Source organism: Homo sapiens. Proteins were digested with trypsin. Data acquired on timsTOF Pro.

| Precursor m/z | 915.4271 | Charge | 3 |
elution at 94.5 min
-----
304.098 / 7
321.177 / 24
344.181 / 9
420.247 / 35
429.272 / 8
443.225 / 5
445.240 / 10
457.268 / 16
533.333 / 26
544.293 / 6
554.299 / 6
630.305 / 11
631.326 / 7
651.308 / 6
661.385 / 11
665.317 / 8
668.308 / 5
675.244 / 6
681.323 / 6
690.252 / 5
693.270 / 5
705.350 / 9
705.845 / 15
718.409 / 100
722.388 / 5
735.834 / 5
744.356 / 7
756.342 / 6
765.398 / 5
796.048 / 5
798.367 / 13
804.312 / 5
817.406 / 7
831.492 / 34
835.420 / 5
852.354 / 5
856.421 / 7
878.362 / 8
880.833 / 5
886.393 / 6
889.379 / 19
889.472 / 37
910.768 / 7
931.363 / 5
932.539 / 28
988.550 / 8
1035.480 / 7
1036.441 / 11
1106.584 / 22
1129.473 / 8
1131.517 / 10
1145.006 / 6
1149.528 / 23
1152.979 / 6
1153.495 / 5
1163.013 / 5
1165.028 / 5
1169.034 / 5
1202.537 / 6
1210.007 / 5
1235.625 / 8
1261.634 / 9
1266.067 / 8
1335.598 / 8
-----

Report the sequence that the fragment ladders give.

The precursor's neutral mass is 2743.259 Da, given m/z 915.4271 and charge 3+.

Reading from the C-terminal end, the y series starts at water plus a proton (19.018):
y? 321.177: +302.159 = perhaps C(+71.04) + K (order unknown)
y? 420.247: +99.070 = V
y? 533.333: +113.086 = L/I
y? 661.385: +128.052 = Q
y? 718.409: +57.024 = G
y? 831.492: +113.083 = L/I
y? 932.539: +101.047 = T
y? 1106.584: +174.045 = C(+71.04)
y? 1235.625: +129.041 = E
Final y -> MH+: 1508.64 = a gap of unknown composition

From the N-terminus, the b series, with one proton (1.007) as its origin:
b? 344.181: +343.174 = a gap of unknown composition
b? 457.268: +113.087 = L/I
b? 544.293: +87.025 = S
b? 889.379: +345.086 = a gap of unknown composition
b? 1036.441: +147.062 = F
b? 1149.528: +113.087 = L/I
b? 1335.598: +186.070 = perhaps W, or A + D, or E + G (order unknown)

Between the cleavages of b 1335.598 and y 1235.625, by the precursor mass: 174.05 = C(+71.04)

Reading, N- to C-terminus: <gap 343.174>LS<gap 345.086>FL<gap 186.070>C(+71.04)EC(+71.04)TLGQLV<gap 302.159> (unresolved stretches are given as masses). I and L are not distinguished.

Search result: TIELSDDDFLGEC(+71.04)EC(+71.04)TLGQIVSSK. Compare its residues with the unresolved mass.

TIE accounts for the 343.174 gap (calc. 343.174).
DDD accounts for the 345.086 gap (calc. 345.081).
GE accounts for the 186.070 gap (calc. 186.064).
SSK accounts for the 302.159 gap (calc. 302.159).
Whole peptide: calculated 2743.257 Da, measured 2743.259.

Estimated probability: 99%
Annotated peaks:
m/z 304.098: int. EC(+71.04)
m/z 321.177: y3
m/z 344.181: b3
m/z 420.247: y4
m/z 429.272: a4
m/z 457.268: b4
m/z 533.333: y5
m/z 544.293: b5
m/z 661.385: y6
m/z 705.350: y12^2
m/z 718.409: y7
m/z 756.342: b7-18
m/z 798.367: y14^2
m/z 831.492: y8
m/z 889.379: b8
m/z 932.539: y9
m/z 1036.441: b9
m/z 1106.584: y10
m/z 1131.517: b10-18
m/z 1149.528: b10
m/z 1235.625: y11
m/z 1335.598: b12